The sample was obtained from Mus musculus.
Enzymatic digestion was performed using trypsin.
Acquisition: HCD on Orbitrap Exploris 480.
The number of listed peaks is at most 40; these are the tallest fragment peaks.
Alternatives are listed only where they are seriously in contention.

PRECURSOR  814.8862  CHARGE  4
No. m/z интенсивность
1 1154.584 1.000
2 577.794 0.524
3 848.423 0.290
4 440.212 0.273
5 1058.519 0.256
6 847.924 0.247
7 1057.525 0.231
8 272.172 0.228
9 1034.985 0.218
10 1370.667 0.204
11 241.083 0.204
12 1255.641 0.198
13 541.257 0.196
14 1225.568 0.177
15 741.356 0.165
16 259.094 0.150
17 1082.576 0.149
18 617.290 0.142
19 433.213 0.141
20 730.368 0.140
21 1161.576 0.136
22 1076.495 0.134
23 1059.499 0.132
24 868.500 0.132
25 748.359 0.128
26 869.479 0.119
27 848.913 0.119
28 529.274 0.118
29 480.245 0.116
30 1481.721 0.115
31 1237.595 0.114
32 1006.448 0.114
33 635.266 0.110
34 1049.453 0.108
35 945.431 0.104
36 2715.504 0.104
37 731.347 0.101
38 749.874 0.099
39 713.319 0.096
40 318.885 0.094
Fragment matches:
y4	480.245
y9	1057.525
y9++	529.274
y10 +P	1154.584
y10++	577.794
y11 +T	1255.641
y12 +D	1370.667
y13++ +Q	749.874
y15++ +PV	847.924
b6	635.266
b7 +I	748.359
b10 +EQA	1076.495
y13-NH3++	741.356
internal-EE-H2O	241.083
internal-EE	259.094
internal-PVQD	440.212
y15++ isotope	848.423
y9 isotope	1058.519
Sequence: LSFGDDIEQAVEEEPVQDTPPTELHFGEK
Match probability: 0.90
Modified residues: none
Chemical formula: C143H214N34O53
Monoisotopic mass: 3255.5095 Da
Precursor error: +1.9 ppm
Protein match: 1-phosphatidylinositol 4,5-bisphosphate phosphodiesterase gamma-2 (Plcg2, Q8CIH5)
Position in protein: 503-531
Taxon: Mus musculus
Order not fixed by the main ion series: L1-D6, E8-A10, V11-E14, P15-V16, P21-H25, F26-K29